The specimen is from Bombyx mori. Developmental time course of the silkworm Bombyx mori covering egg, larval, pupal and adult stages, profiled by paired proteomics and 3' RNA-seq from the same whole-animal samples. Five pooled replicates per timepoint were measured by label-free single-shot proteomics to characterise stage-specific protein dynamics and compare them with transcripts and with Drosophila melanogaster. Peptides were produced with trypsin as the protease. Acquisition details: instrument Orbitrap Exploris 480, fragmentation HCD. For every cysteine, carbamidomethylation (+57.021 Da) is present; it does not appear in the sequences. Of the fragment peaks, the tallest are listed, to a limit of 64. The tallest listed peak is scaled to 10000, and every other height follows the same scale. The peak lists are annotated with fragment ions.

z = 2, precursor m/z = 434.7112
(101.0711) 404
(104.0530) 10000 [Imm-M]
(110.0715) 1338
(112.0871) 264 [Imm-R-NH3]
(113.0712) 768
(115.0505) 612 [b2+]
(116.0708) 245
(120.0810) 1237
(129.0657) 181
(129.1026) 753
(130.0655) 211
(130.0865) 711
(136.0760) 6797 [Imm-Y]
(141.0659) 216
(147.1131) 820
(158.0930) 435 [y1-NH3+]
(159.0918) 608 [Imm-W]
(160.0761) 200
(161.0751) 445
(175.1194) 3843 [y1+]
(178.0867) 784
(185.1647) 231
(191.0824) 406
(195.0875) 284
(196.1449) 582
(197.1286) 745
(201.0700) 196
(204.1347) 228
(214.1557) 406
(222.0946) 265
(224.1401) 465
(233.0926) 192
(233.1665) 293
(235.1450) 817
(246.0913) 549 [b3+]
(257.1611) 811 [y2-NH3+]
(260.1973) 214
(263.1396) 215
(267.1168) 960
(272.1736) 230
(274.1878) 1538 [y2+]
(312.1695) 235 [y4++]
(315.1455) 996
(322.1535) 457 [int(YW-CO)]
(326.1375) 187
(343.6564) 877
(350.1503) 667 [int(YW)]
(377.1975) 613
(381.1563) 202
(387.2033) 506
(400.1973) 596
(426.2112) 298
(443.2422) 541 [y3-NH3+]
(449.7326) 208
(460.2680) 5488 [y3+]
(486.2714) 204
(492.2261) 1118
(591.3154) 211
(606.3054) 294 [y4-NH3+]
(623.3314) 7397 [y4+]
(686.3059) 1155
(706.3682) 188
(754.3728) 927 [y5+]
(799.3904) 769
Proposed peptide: GGMYWVR
Confidence in the match: 98%
Calculated mass: 867.4061 Da
Explained intensity: 64%
Bond coverage: 5 of 6
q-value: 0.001
Neutral mass: 867.408 Da
Order not fixed by the main ion series: none